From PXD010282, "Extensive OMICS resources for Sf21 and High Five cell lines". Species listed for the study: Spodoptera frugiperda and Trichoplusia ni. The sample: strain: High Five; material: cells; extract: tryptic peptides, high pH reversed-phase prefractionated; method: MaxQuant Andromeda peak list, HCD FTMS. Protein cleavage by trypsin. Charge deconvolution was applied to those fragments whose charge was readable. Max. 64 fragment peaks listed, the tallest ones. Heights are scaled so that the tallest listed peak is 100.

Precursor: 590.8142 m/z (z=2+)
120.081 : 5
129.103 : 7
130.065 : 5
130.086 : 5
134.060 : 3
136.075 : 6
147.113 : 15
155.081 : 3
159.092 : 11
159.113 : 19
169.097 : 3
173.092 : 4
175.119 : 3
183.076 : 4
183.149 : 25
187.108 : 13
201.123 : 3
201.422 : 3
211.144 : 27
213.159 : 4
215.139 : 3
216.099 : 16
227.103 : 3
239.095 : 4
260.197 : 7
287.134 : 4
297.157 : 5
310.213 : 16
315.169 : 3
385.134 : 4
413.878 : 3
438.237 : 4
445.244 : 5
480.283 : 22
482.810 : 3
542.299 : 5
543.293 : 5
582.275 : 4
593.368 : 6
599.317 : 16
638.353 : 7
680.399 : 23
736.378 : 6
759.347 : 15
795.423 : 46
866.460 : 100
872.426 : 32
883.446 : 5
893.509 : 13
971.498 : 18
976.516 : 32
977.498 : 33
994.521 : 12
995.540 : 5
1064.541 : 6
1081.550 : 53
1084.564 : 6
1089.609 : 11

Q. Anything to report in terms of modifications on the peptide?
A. Negative.

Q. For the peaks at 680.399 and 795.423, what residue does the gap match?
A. Measured gap 115.024 versus residue mass 115.027: a match to aspartate (D).

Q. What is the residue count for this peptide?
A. 11 residues.

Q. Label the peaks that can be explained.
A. y1 147.113, y2 260.197, y4 480.283, y5 593.368, y6 680.399, y7 795.423, y8 866.460, y9 994.521, y10 1081.550, b2 187.108, b3 315.169, y1-18 129.103, y1-17 130.086, y9-18 976.516, y9-17 977.498, y10-17 1064.541, b2-18 169.097, b3-18 297.157, a2 159.113, int SL 201.123, int SQ 216.099, int SQA 287.134, imm. Y 136.075

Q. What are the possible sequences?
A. {"VSQADSLGYLK": 0.99}

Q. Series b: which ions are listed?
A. b2 and b3.